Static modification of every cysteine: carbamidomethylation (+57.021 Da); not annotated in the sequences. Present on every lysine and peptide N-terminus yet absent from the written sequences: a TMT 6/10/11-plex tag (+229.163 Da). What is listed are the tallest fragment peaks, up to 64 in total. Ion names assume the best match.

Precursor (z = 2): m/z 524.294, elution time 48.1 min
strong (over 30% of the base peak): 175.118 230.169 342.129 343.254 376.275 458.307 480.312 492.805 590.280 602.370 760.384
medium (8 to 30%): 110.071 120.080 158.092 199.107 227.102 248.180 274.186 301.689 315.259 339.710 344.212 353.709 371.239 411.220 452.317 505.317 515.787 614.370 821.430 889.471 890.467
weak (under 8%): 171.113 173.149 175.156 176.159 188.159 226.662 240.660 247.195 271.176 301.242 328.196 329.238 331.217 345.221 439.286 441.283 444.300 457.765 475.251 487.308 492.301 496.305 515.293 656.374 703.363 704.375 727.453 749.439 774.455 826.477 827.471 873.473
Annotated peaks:
| m/z | ion |
|---|---|
| 158.092 | y1-NH3 |
| 175.118 | y1 |
| 230.169 | whole tag |
| 271.176 | y2-NH3 |
| 328.196 | y3-NH3 |
| 344.212 | b1 |
| 345.221 | y3 |
| 441.283 | y4-NH3 |
| 458.307 | y4 |
| 475.251 | b2 |
| 515.293 | prec-H2O(2+) |
| 590.280 | b3 |
| 703.363 | b4 |
| 704.375 | y6 |
| 760.384 | b5 |
| 873.473 | b6 |
Matches:
1. NMDLGLR, 0.99
Modified residues: only the fixed ones | Chemical formula: C41[13C]4H79N12[15N]O13S | Calculated mass: 1046.5746 Da | Bonds covered: 6 of 6 | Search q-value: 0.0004 | Neutral mass: 1046.573 Da | Order not fixed by the main ion series: none

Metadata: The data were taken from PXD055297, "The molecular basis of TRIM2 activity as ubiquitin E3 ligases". The study's record names Homo sapiens and Mus musculus. Experimental condition: method: TMT isobaric labelling, high pH reversed-phase fractionation, nanoLC-MS/MS DDA; fraction: fraction 11. Peptides were generated by digestion with trypsin. Fragmentation: HCD.